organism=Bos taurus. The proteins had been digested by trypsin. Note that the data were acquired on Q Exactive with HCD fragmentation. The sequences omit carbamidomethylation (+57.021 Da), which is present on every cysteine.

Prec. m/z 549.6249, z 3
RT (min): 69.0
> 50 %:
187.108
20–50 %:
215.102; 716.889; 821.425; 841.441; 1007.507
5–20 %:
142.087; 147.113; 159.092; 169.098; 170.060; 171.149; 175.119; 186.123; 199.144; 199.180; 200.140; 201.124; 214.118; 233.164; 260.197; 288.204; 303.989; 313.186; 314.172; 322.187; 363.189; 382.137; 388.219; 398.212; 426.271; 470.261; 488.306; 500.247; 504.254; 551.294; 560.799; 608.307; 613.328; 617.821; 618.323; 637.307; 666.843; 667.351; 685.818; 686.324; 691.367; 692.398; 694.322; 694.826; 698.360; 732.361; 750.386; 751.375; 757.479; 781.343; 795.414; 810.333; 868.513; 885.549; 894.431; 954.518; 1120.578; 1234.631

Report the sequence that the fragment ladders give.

The precursor is at m/z 549.6249, its charge is 3+, and its neutral mass is 1645.853 Da.

y ions in order from the C-terminus, measured from water plus a proton (19.018):
y1 147.113: +128.095 = K
y3 363.189: +216.076 = a gap, perhaps D + T, or E + S
y4 500.247: +137.058 = H
y5 637.307: +137.060 = H
y6 750.386: +113.079 = L/I
y7 821.425: +71.039 = A
y8 1007.507: +186.082 = W
y9 1120.578: +113.071 = L/I
y10 1234.631: +114.053 = N
Between the last y ion and the whole peptide (MH+): 412.23 = a gap, not read here

For the b series, read from the N-terminus and start from a proton (1.007):
b2 215.102: +214.095 = a gap, perhaps D + V
b3 314.172: +99.070 = V

Given the precursor mass, the b ion at 314.172 and the y ion at 1234.631 break bonds that are 99.06 apart: V

Reading, N- to C-terminus: <gap 214.095>VVNLWALHH<gap 216.076>K (unresolved stretches are given as masses). Mass does not tell L from I, so L stands for either.

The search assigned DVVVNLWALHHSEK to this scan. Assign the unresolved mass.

214.095 Da is DV, whose residues add up to 214.095.
216.076 Da is SE, whose residues add up to 216.075.
Calculated mass 1645.858 Da; observed 1645.853 Da.

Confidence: 0.99
Ions assigned: 147.113 -> y(1), 159.092 -> immonium W, 171.149 -> internal-VV-CO, 186.123 -> internal-VN-CO, 187.108 -> a(2), 199.144 -> internal-VV, 214.118 -> internal-VN, 215.102 -> b(2), 313.186 -> internal-VVN, 314.172 -> b(3), 322.187 -> internal-ALH, 363.189 -> y(3), 426.271 -> internal-VVNL, 500.247 -> y(4), 504.254 -> y(8)++, 560.799 -> y(9)++, 617.821 -> y(10)++, 618.323 -> y(10)++ isotope, 637.307 -> y(5), 667.351 -> y(11)++, 716.889 -> y(12)++, 750.386 -> y(6), 821.425 -> y(7), 1007.507 -> y(8), 1120.578 -> y(9), 1234.631 -> y(10)